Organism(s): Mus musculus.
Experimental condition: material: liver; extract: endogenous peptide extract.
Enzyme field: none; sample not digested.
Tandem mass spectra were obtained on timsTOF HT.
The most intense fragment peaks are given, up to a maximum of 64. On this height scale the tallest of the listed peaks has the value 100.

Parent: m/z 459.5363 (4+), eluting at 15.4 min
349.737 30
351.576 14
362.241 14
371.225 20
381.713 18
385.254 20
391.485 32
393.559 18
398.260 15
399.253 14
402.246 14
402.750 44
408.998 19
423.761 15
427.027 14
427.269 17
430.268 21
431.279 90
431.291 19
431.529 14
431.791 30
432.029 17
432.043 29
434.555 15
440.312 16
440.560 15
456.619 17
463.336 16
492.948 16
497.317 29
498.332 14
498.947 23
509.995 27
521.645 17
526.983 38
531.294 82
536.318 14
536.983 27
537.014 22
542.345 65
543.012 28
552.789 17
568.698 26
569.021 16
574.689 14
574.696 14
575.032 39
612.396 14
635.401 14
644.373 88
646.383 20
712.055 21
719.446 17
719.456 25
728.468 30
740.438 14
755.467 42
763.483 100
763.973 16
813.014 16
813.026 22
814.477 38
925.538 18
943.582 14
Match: [Acetyl]-APVAGKKAKKGILERLN
Assignment confidence: 99%
Close rivals: none
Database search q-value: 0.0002; Order not shown by the fragments: A4-K6, K7-K10, G11-I12, L13-E14, R15-N17
Assignments:
* 763.483 = y14++
* 644.373 = y5
* 542.345 = y15+++
* 814.477 = y7
* 385.254 = int AGKK
* 925.538 = y8-NH3
* 719.446 = y13-NH3++
* 813.014 = y15++
* 574.696 = y16+++
* 635.401 = y11++
* 402.246 = y3